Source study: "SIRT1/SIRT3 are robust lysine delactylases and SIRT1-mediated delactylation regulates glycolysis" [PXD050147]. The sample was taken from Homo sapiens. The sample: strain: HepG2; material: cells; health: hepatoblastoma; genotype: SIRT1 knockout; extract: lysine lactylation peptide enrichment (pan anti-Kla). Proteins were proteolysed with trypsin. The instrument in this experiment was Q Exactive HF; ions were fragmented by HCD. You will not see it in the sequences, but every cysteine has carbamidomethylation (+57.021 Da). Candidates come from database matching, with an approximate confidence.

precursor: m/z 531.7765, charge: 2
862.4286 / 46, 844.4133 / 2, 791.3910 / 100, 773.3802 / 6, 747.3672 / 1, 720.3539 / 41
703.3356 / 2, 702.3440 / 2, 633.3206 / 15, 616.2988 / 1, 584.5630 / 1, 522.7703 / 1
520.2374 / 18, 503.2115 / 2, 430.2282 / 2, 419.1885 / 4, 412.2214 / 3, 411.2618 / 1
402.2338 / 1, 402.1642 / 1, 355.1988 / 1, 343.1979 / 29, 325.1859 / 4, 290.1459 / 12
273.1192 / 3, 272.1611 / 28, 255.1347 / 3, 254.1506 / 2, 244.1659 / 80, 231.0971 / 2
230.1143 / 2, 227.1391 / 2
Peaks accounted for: y2 +DR = 290.15 | y3 +E = 419.19 | y4 +T = 520.24 | y5 +L = 633.32 | y6 +S = 720.35 | y7 +A = 791.39 | y8 +A = 862.43 | b2 +K[+72.0211]A = 272.16 | b3 +A = 343.20 | b4 +S = 430.23 | y2-NH3 = 273.12 | y3-NH3 = 402.16 | y4-NH3 = 503.21 | y5-NH3 = 616.30 | y6-H2O = 702.34 | y7-H2O = 773.38 | y8-H2O = 844.41 | b2-H2O = 254.15 | b2-NH3 = 255.13 | b3-H2O = 325.19 | b4-H2O = 412.22 | a2 = 244.17 | a4 = 402.23 | p-H2O^2 = 522.77 | int. AAS = 230.11 | int. TE = 231.10
What it could be:
#1 K[+72.0211]AASLTEDR | likely, 75%
Measured neutral mass: 1061.538 Da